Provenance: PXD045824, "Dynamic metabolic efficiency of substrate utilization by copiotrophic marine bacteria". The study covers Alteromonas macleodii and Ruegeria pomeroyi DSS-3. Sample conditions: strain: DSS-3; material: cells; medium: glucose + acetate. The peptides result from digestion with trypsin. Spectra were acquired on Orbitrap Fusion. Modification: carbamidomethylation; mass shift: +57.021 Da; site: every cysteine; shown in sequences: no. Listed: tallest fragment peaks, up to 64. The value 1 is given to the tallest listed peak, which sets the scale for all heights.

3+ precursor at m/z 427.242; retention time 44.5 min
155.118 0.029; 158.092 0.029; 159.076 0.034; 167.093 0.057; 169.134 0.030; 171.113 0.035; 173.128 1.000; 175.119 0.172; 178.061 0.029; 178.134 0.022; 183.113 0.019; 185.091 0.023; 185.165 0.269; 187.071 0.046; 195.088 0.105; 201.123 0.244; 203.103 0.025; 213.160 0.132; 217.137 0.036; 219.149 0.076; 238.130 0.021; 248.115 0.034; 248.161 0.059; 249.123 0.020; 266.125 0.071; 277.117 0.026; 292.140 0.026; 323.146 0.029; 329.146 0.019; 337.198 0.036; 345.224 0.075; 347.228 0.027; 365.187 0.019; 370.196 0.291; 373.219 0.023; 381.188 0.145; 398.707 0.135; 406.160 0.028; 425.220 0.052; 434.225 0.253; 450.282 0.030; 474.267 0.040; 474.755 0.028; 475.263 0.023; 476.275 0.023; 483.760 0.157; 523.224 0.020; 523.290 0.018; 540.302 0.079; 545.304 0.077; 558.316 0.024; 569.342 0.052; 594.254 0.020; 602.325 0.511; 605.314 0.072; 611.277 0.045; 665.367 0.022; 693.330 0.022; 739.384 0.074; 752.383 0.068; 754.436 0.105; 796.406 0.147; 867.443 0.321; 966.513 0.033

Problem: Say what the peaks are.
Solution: 175.119: y1; 345.224: y3; 474.267: y4; 545.304: y5; 602.325: y6; 739.384: y7; 370.196: y7++; 796.406: y8; 398.707: y8++; 867.443: y9; 434.225: y9++; 966.513: y10; 483.760: y10++; 540.302: y11++; 201.123: b2; 158.092: y1-NH3; 425.220: y9-H2O++; 474.755: y10-H2O++; 183.113: b2-H2O; 173.128: a2; 167.093: int GH-CO; 171.113: int VA; 185.165: int VI-CO; 195.088: int GH; 213.160: int VI; 266.125: int AGH; 323.146: int AGHG; 329.146: int GAEA

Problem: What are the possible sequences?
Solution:
* TVIVAGHGAEAVR | 0.99
Looks chimeric with: VFEEVTK [z=2] - 248.161: y2; 347.228: y3; 476.275: y4; 605.314: y5; 752.383: y6